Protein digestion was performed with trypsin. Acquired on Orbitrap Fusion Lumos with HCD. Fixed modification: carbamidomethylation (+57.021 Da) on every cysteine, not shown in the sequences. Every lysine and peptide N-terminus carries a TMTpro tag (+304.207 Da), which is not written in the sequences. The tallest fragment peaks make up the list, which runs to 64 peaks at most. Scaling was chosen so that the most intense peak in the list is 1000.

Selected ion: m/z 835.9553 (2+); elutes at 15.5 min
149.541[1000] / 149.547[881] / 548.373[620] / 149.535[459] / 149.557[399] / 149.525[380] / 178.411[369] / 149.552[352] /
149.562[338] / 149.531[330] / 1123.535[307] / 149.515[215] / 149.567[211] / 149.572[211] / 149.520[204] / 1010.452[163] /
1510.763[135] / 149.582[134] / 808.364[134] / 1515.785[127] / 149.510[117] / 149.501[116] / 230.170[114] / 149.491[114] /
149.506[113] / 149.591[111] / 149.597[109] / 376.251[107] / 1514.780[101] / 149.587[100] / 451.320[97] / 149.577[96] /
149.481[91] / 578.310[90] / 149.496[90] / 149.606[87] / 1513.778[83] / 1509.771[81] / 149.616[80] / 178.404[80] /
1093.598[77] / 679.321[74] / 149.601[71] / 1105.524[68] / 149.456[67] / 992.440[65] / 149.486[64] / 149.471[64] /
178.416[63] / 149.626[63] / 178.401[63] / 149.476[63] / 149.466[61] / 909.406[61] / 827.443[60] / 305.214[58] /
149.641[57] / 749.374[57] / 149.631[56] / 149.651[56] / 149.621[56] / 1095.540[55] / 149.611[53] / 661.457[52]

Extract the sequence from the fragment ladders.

The 2+ precursor ion, m/z 835.9553, has neutral mass 1669.896 Da.

y series | from C-terminus | start H2O + H+ (19.018):
y1 451.320: +432.302 = K(+304.21)
y2 548.373: +97.053 = P
y3 661.457: +113.084 = L/I
y? 1093.598: +432.141 = a stretch that the mass alone does not identify
Final y -> MH+: 577.31 = perhaps C(+57.02) + L/I, or S + W, after taking off the terminal +304.21 (order unknown)

b series, read from the N-terminus, beginning at a proton (1.007):
b1 376.251: +375.244 = A with the terminal +304.21
b3 578.310: +202.059 = perhaps A + M, or D + S (order unknown)
b5 749.374: +171.064 = perhaps G + N (order unknown)
b6 909.406: +160.032 = C(+57.02)
b7 1010.452: +101.046 = T
b8 1123.535: +113.083 = L/I
From the final b ion to the full peptide (MH+, water subtracted): 529.36 = perhaps K(+304.21) + P (order unknown)

So far the sequence reads A[202.059 Da][171.064 Da]CTLPK, with masses in place of the unread parts. Any L could be I.

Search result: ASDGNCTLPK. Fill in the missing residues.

202.059 Da is SD, whose residues add up to 202.059.
171.064 Da is GN, whose residues add up to 171.064.
Total: 1669.895 Da calculated, 1669.896 Da from the precursor.

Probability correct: 0.99
Interpreted peaks: 548.373: y2, 1123.535: b8, 1010.452: b7, 376.251: b1, 451.320: y1, 578.310: b3, 1093.598: y7, 1105.524: b8-H2O, 992.440: b7-H2O, 909.406: b6, 827.443: prec-NH3^2, 305.214: intact tag, 749.374: b5, 1095.540: a8, 661.457: y3